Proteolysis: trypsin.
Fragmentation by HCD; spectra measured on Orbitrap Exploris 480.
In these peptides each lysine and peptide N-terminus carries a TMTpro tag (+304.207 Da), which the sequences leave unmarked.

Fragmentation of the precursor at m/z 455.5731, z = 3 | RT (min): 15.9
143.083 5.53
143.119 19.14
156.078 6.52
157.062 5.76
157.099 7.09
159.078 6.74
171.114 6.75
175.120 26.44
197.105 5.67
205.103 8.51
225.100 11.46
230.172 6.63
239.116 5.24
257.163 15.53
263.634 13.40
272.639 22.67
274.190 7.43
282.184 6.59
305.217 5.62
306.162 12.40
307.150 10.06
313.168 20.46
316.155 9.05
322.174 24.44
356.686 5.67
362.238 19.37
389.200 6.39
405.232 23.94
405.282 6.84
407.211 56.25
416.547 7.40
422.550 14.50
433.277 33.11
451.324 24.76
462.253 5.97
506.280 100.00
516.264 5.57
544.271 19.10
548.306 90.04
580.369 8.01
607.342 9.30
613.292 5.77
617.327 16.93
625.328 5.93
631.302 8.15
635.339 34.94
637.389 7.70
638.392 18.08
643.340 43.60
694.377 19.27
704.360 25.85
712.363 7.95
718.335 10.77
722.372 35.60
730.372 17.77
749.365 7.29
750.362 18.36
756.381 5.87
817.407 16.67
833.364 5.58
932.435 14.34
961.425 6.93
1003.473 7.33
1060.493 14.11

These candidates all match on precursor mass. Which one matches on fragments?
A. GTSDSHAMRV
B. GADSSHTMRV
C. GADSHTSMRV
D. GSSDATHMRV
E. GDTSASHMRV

GADSSHTMRV, candidate B. How many b and y ions does each candidate match? 4 for A, 14 for B, 10 for C, 7 for D and 4 for E.

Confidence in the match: 99%
Annotated peaks: y4 at 506.280, b3 at 548.306, y5 at 643.340, b5 at 722.372, b4 at 635.339, b2 at 433.277, b5-H2O at 704.360, y5 2+ at 322.174, y3 at 405.232, y5-H2O 2+ at 313.168, b1 at 362.238, a5 at 694.377, y6 at 730.372, b4-H2O at 617.327, y7 at 817.407, y2-NH3 at 257.163, y8 at 932.435, SH internal at 225.100, a4 at 607.342, y6-H2O at 712.363, y2 at 274.190, y9 at 1003.473, a2 at 405.282, TMR internal at 389.200, y5-H2O at 625.328, y6-H2O 2+ at 356.686, SH-CO internal at 197.105, tag ion at 305.217, HT internal at 239.116